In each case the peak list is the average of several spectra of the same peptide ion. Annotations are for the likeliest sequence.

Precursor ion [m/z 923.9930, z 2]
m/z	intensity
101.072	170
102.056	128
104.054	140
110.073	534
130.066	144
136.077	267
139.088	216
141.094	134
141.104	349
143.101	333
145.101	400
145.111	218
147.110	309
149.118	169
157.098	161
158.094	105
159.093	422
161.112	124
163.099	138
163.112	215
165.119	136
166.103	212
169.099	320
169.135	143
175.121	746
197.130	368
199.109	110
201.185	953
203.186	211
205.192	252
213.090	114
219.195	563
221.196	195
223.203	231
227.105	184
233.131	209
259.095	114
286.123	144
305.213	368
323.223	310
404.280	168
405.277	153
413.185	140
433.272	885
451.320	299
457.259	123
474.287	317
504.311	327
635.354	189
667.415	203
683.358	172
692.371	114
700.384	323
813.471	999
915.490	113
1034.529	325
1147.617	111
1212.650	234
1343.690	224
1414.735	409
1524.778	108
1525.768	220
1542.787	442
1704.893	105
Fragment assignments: 101.072 [immonium Q]; 102.056 [immonium E]; 104.054 [immonium M]; 158.094 [y1-17]; 159.093 [immonium W]; 175.121 [y1]; 305.213 [tag ion]; 405.277 [a1]; 413.185 [internal PEW]; 433.272 [b1]; 457.259 [y3-17]; 474.287 [y3]; 504.311 [b2]; 635.354 [b3]; 683.358 [y5-17]; 692.371 [b4]; 700.384 [y5]; 813.471 [y6]; 915.490 [prec-17^2]; 1034.529 [b7]; 1147.617 [b8]; 1212.650 [y10]; 1343.690 [y11]; 1414.735 [y12]
Proposed sequence: [iTRAQ8plex]-QAMGLNDLPEWLR
Estimated probability: 0.99
Could also be: none in contention
PTMs: an iTRAQ 8-plex tag on the N-terminus | Calculated monoisotopic mass: 1845.9714 Da | Cleavages seen: 8 of 12 | Protein: 2-octaprenylphenol hydroxylase (ubiI, P25535) | Residues the ladder does not order: L5-D7, P9-E10, W11-L12

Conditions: The material is from Escherichia coli. Fragmented by HCD.